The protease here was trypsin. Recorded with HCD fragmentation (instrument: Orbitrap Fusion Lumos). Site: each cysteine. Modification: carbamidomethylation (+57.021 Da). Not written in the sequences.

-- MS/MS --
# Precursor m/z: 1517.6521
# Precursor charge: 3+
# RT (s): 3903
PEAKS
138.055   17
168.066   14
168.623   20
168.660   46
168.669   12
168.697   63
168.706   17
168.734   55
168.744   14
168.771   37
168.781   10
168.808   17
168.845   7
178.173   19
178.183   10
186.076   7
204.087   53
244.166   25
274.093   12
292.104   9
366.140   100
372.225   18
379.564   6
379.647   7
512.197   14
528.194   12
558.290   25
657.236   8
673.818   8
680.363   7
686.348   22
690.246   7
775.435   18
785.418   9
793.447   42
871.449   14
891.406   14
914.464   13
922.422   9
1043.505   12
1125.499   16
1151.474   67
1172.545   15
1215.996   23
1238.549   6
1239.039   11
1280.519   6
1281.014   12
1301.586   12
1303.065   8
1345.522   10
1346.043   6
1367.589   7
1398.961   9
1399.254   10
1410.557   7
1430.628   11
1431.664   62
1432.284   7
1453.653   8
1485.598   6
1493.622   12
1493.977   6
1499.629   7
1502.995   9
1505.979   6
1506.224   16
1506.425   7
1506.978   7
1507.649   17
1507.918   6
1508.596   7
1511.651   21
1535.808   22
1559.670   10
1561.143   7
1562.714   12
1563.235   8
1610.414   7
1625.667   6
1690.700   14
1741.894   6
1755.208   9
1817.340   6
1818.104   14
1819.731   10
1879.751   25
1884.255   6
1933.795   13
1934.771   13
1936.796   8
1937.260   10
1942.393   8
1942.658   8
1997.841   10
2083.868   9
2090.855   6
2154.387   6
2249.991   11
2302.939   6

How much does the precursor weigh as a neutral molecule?
4549.934 Da; that is (m/z − 1.00728) times 3.

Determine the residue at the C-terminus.
K (lysine).

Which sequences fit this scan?
EEKPPVLPPTEEEEEEEEEPEEEEEEEEEEEVQGEQPK
Confidence in the match: 0.99
Alternative assignments: none in contention

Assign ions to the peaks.
y2 244.166, y3 372.225, y5 558.290, b6 680.363, y6 686.348, b7-18 775.435, y7 785.418, b7 793.447, y8 914.464, y9 1043.505, b19^2 1125.499, y19^2 1151.474, y10 1172.545, y20^2 1215.996, b21^2 1238.549, y21^2 1280.519, y21^2 isotope 1281.014, y11 1301.586, b22^2 1303.065, b23^2 1367.589, y12 1430.628, prec-18^3 1511.651, y13 1559.670, b26^2 1561.143, b27^2 1625.667, y31^2 1879.751, b36^2 2154.387, b19 2249.991

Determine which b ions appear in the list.
b6, b7, b19, b21, b22, b23, b26, b27 and b36.

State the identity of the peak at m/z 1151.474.
The peak at m/z 1151.474 is the ion y19^2, which here means the last 19 residues (PEEEEEEEEEEEVQGEQPK), charge 2+.

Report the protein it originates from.
Glucosidase II beta-subunit (Q9WVP2, Mus musculus), residues 20 to 57; it is shared, with other genes numbering 1.